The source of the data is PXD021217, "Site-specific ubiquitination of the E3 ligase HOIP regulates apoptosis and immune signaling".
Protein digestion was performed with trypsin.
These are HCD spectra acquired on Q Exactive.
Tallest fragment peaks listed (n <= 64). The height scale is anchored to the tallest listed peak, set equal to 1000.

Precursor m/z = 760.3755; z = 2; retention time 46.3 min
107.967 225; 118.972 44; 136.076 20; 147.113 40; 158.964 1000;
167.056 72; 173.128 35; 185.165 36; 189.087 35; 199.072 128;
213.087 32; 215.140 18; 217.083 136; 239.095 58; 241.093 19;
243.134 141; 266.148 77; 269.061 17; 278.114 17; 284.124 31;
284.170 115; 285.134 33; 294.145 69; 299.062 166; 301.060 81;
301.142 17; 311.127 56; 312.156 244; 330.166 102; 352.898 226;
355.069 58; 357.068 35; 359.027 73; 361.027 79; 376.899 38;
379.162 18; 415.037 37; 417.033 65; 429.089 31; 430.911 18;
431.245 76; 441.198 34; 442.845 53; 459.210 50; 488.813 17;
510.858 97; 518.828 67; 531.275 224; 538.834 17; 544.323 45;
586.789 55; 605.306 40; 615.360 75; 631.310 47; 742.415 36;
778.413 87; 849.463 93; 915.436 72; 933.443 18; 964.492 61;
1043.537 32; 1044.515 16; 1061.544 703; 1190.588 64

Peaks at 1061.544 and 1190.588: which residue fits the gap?
The residue mass of glutamate (E) is 129.043, which matches the gap of 129.044.

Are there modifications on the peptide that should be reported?
No, none to report.

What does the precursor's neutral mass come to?
First m/z − 1.00728, then × 2: 1518.736 Da.

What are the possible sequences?
ESLEPDAYALFHK (0.99)

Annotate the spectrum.
136.076 imm(Y)
147.113 y1
189.087 a2
199.072 b2-H2O
213.087 internal PD
215.140 internal LE-CO
217.083 b2
243.134 internal LE
284.124 internal PDA
284.170 y2
285.134 internal FH
312.156 b3-H2O
330.166 b3
431.245 y3
441.198 b4-H2O
459.210 b4
531.275 y9²⁺
544.323 y4
586.789 y10-H2O²⁺
615.360 y5
631.310 internal PDAYAL
849.463 y7
964.492 y8
1043.537 y9-H2O
1044.515 y9-NH3
1061.544 y9
1190.588 y10

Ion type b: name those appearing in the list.
b2, b3 and b4.

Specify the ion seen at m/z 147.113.
The peak at m/z 147.113 is assigned to y1, which represents the last residue (K), charge 1+.

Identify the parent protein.
E3 ubiquitin-protein ligase RNF31 (RNF31, Q96EP0), residues 771 to 783.

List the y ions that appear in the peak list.
y1, y2, y3, y4, y5, y7, y8, y9 and y10.